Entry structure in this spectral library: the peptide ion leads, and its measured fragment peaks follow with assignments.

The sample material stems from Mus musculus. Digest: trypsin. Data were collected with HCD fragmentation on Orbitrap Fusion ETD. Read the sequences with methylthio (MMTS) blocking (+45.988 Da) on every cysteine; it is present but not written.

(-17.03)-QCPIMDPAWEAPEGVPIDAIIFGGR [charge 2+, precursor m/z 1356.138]
(121.756 32)
(126.055 38)
(138.055 129)
(165.534 40)
(173.563 56)
(173.581 1000)
(183.149 61)
(186.075 43)
(204.087 84)
(289.162 58) y3
(320.084 48)
(358.089 94) b3
(366.141 81)
(381.223 45)
(436.231 119) y4
(443.182 112) a4
(457.214 124) int. PIMD
(471.173 270) b4
(471.242 43)
(484.219 176) int. PAWE
(510.295 50) int. PIDAI
(549.316 74) y5
(555.259 129) int. PAWEA
(599.240 61)
(602.215 81) b5
(709.344 56)
(717.243 182) b6
(733.436 199) y7
(814.290 74) b7
(867.332 49) b8-H2O
(885.334 81) b8
(1058.603 568) y10
(1214.697 80) y12
(1276.524 61)
(1389.840 51)
(1440.786 593) y14
(1511.827 223) y15
(1640.863 111) y16
ID confidence: high

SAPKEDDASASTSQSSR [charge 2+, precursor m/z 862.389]
(125.266 79)
(127.077 76)
(129.102 128)
(132.256 79)
(140.022 78)
(141.128 80)
(173.570 568)
(173.589 309)
(226.155 224) int. PK
(273.991 105)
(313.481 99)
(458.316 100)
(734.826 148) y14 2+
(752.349 162) y7
(774.361 133) y15-H2O 2+
(783.359 1000) y15 2+
(910.417 226) y9
(969.445 164)
(981.457 316) y10
(1008.471 222)
(1096.487 171) y11
(1211.530 227) y12
(1340.556 258) y13
ID confidence: high

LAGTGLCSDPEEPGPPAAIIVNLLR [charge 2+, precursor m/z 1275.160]
(120.080 52)
(138.055 62)
(168.065 42)
(173.578 507)
(175.118 68) y1
(204.086 61)
(227.102 72) int. PE
(235.107 110)
(242.151 40) b3
(260.198 37)
(263.103 64)
(270.144 37)
(356.144 60) int. PEE
(392.143 50)
(420.225 44) int. PGPPA
(427.184 51)
(454.273 44)
(475.184 69)
(485.309 55)
(493.190 41)
(495.295 78) b6-H2O
(515.331 70) y4
(588.262 58)
(604.340 41)
(614.397 74) y5
(644.297 35) b7-H2O
(665.920 44) y13 2+
(666.413 35)
(667.359 147)
(680.236 50)
(727.483 61) y6
(751.274 45)
(780.409 106)
(830.924 43)
(840.563 62) y7
(843.977 59)
(846.351 76) b9-H2O
(864.361 203) b9
(907.536 345)
(911.602 43) y8
(914.975 49)
(1018.422 42)
(1035.428 59)
(1079.695 60) y10
(1101.548 47)
(1107.621 55)
(1176.750 155) y11
(1201.487 47) b12-H2O
(1219.505 77) b12
(1233.789 58) y12
(1234.772 51)
(1243.648 44)
(1258.599 39)
(1263.624 43)
(1266.633 47) prec-NH3 2+
(1330.822 1000) y13
(1333.730 124)
(1459.848 115) y14
(1460.874 77)
(1559.812 70)
(1560.808 80)
(1685.957 439) y16
(1802.006 40)
(1999.372 38)
ID confidence: high